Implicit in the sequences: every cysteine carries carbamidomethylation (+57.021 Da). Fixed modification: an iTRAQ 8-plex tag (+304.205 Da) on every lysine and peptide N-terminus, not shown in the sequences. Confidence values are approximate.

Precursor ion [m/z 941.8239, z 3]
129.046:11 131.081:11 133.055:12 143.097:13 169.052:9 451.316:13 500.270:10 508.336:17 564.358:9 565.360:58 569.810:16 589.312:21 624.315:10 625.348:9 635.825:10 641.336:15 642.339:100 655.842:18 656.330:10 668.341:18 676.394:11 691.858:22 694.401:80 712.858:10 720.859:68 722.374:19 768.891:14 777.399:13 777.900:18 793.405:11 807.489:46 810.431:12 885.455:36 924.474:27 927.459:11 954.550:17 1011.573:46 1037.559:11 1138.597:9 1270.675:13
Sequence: SSYPGQITGNMICVGFLEGGK
P(correct): 0.99
Molecular formula: C110[13C]14H199N31[15N]2O37S2
Precursor mass error: -2.0 ppm
Intensity explained: 56%
Bonds covered: 12 of 20
Protein match: Trypsin (P00761)
Taxon: Sus scrofa
Ion assignments: y1 (451.316), y2 (508.336), y3 (565.360), y4 (694.401), y5 (807.489), y6 (954.550), y7 (1011.573), y9 (1270.675), b3 (642.339), b6 (924.474), b7 (1037.559), b8 (1138.597), y4-H2O (676.394), y14-NH3++ (885.455), b3-H2O (624.315)

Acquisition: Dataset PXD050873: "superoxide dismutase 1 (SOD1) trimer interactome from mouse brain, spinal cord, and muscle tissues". The biological material was derived from Mus musculus. Protein cleavage by trypsin. Note that the instrument was 5800 TOF/TOF.